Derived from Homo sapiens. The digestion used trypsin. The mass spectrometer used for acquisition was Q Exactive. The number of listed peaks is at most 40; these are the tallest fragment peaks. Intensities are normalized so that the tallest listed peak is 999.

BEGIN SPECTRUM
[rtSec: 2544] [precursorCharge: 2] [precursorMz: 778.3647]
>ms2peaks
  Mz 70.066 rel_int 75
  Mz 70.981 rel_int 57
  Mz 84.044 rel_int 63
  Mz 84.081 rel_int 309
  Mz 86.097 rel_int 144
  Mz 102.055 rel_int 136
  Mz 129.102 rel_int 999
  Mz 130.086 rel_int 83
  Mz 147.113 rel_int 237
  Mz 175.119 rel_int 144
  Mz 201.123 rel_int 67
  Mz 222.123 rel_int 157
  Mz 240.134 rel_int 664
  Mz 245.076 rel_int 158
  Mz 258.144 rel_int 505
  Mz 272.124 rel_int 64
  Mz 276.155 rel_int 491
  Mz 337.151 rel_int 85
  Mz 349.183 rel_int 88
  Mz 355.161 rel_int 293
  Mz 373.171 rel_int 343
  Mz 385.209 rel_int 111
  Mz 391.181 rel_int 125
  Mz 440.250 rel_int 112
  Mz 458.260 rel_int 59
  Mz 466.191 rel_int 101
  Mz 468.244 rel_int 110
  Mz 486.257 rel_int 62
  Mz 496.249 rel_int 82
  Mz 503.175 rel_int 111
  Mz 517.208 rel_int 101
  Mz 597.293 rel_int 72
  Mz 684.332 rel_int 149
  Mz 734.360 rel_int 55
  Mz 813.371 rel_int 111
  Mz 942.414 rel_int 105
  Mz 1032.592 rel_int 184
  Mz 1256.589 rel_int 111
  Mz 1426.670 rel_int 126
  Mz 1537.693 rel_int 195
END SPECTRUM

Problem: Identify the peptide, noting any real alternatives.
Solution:
1. EKDIQEESTFSSR, very high

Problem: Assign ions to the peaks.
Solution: 175.119 y1 | 349.183 y3 | 496.249 y4 | 597.293 y5 | 684.332 y6 | 813.371 y7 | 942.414 y8 | 1426.670 y12 | 258.144 b2 | 373.171 b3 | 486.257 b4 | 240.134 b2-H2O | 355.161 b3-H2O | 468.244 b4-H2O | 102.055 a1 | 458.260 a4 | 84.044 immonium E-H2O | 84.081 immonium K-NH3 | 86.097 immonium L/I